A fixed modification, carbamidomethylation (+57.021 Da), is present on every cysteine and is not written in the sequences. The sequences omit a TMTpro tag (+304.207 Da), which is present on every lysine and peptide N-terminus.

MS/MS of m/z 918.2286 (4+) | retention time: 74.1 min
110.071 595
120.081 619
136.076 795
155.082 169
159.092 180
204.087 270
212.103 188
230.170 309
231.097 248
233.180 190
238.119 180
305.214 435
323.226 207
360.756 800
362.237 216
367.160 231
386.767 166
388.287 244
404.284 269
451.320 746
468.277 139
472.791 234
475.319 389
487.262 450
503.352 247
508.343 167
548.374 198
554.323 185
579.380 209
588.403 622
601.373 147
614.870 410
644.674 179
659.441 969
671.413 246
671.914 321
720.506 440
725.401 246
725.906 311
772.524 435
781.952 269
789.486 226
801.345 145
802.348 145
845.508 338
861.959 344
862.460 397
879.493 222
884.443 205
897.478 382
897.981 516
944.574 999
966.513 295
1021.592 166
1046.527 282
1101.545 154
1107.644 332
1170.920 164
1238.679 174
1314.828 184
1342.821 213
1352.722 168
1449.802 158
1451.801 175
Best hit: GLLALGDYMNVQCHACIGGTNVGEDIRK [secure]
Modified residues: only the fixed ones
Chemical formula: C144[13C]14H259N41[15N]4O48S3
Calculated mass: 3668.8722 Da
Intensity explained: 55%
Bond coverage: 17 of 27
Organism: Homo sapiens
Peak assignments:
110.071 595 imm. H
120.081 619 unknown
136.076 795 imm. Y
155.082 169 unknown
159.092 180 unknown
204.087 270 unknown
212.103 188 unknown
230.170 309 unknown
231.097 248 unknown
233.180 190 unknown
238.119 180 unknown
305.214 435 intact tag
323.226 207 unknown
360.756 800 y3^2
362.237 216 b1
367.160 231 unknown
386.767 166 unknown
388.287 244 unknown
404.284 269 unknown
451.320 746 y1
468.277 139 unknown
472.791 234 unknown
475.319 389 b2
487.262 450 unknown
503.352 247 unknown
508.343 167 unknown
548.374 198 unknown
554.323 185 unknown
579.380 209 unknown
588.403 622 b3
601.373 147 unknown
614.870 410 unknown
644.674 179 unknown
659.441 969 b4
671.413 246 unknown
671.914 321 unknown
720.506 440 y3
725.401 246 y11^2
725.906 311 y11^2 M+1
772.524 435 b5
781.952 269 y12^2
789.486 226 unknown
801.345 145 unknown
802.348 145 unknown
845.508 338 unknown
861.959 344 y13^2
862.460 397 y13^2 M+1
879.493 222 unknown
884.443 205 unknown
897.478 382 y14^2
897.981 516 y14^2 M+1
944.574 999 b7
966.513 295 unknown
1021.592 166 y6
1046.527 282 unknown
1101.545 154 y17-NH3^2
1107.644 332 b8
1170.920 164 unknown
1238.679 174 b9
1314.828 184 unknown
1342.821 213 unknown
1352.722 168 b10
1449.802 158 y11
1451.801 175 b11

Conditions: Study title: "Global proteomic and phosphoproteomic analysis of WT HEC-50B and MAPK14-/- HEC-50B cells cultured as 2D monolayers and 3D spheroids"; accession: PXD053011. The sample was obtained from Homo sapiens. Experimental condition: strain: HEC-50B; material: cells; time: 12 days culture; extract: phosphopeptides (Fe-NTA enrichment); mixed conditions: wild type and MAPK14 knockout, 2D monolayer and 3D spheroid; fraction: 2. The enzyme used for digestion was trypsin. Run on Orbitrap Exploris 480, fragmented with HCD.